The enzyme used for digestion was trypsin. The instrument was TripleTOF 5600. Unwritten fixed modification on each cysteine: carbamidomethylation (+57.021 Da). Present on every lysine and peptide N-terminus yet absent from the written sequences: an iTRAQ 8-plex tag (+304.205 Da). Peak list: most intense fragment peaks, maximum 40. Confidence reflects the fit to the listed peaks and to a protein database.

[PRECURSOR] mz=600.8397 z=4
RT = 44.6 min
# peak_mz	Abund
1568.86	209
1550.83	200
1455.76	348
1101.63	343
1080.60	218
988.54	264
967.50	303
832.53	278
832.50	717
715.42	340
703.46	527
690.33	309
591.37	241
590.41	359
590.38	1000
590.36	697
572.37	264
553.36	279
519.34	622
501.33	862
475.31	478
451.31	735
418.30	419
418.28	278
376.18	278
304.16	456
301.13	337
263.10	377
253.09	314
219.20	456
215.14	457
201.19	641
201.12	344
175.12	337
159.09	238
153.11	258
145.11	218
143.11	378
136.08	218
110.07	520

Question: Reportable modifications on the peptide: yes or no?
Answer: No modifications to list.

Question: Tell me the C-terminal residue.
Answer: Lysine (K).

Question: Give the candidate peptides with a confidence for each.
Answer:
- LTAIELFDILDHYTK [99%]

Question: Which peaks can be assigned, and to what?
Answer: 110.07 is immonium H, 253.09 is int DH, 301.13 is int HY, 376.18 is int LFD, 418.30 is b1, 451.31 is y1, 501.33 is b2-H2O, 519.34 is b2, 572.37 is b3-H2O, 590.38 is b3, 703.46 is b4, 715.42 is y3, 832.50 is b5, 967.50 is y5, 1080.60 is y6, 1455.76 is y9, 1550.83 is y10-H2O, 1568.86 is y10

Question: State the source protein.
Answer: UDP glycosyltransferase 8 (UGT8, A0ABI7XF26), residues 118 to 132.

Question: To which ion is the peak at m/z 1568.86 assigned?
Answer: Ion: y10. m/z: 1568.86. Corresponds to the last 10 residues (LFDILDHYTK), charge 1+.